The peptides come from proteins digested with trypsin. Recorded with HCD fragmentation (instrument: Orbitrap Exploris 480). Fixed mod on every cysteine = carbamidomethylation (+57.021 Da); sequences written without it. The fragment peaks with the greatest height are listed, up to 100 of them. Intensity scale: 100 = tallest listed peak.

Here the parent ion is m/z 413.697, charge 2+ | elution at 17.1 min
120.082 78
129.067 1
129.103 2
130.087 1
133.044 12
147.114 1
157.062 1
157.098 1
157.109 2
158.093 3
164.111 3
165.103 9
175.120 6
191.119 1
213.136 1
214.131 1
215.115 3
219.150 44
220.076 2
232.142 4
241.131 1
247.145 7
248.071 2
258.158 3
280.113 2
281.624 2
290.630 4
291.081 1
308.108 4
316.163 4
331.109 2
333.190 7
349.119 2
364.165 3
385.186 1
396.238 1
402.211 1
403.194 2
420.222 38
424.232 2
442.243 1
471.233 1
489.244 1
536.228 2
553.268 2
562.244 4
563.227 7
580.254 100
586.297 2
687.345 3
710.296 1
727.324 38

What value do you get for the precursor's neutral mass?
Applying (m/z − 1.00728) × 2 yields 825.379 Da.

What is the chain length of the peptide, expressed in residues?
The peptide is 7 residues long.

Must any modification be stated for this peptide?
No, none to report.

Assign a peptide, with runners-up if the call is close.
{"VFCSTGR": "99%"}

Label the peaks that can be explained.
imm. F 120.082, imm. C(cam) 133.044, y1-H2O 157.109, y1-NH3 158.093, y1 175.120, y2-H2O 214.131, y2-NH3 215.115, a2 219.150, int CS-CO 220.076, y2 232.142, b2 247.145, int CS 248.071, int FC-CO 280.113, y5-H2O++ 281.624, y5++ 290.630, int FC 308.108, y3-NH3 316.163, int CST-H2O 331.109, y3 333.190, int CST 349.119, y6++ 364.165, y4-H2O 402.211, y4-NH3 403.194, y4 420.222, y5-H2O 562.244, y5-NH3 563.227, y5 580.254, y6-NH3 710.296, y6 727.324